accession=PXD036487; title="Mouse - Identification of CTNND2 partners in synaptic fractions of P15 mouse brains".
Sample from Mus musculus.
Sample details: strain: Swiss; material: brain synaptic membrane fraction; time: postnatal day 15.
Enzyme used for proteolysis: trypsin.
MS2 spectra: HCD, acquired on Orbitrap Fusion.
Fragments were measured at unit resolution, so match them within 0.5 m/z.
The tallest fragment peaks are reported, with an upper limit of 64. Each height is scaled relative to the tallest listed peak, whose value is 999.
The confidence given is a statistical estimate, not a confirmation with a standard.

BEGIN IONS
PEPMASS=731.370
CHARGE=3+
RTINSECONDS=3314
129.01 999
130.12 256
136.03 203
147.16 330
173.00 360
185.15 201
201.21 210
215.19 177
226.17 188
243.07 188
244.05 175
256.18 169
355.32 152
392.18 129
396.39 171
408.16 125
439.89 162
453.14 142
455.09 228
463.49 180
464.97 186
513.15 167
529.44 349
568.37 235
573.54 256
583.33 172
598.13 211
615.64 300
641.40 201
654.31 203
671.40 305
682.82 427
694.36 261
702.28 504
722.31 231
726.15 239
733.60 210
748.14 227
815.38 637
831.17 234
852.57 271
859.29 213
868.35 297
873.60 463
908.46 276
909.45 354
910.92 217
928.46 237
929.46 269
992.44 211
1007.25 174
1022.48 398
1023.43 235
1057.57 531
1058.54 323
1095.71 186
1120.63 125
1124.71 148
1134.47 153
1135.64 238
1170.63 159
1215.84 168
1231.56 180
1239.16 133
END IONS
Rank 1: MRIGDEILEINGETTKNMK
Conf.: almost certain, 99%
Modifications: none; Intensity explained: 43%; Bond coverage: 11 of 18; From protein: Membrane-associated guanylate kinase, WW and PDZ domain-containing protein 1 (Magi1, Q6RHR9); Neutral mass: 2191.088 Da; Order not shown by the fragments: M1-I3, G4-E6, T14-K16, N17-M18
Identified fragments:
  129.01 y1-18
  147.16 y1
  201.21 b3^2+
  392.18 y3
  408.16 b7^2+
  464.97 b8^2+
  529.44 b9^2+
  568.37 y10^2+
  598.13 y16^3+
  671.40 b12^2+
  682.82 b18^3+
  702.28 b6
  722.31 y6
  815.38 b7
  908.46 y8
  928.46 b8
  1022.48 y9
  1057.57 b9
  1058.54 b9 isotope
  1135.64 y10
  1170.63 b10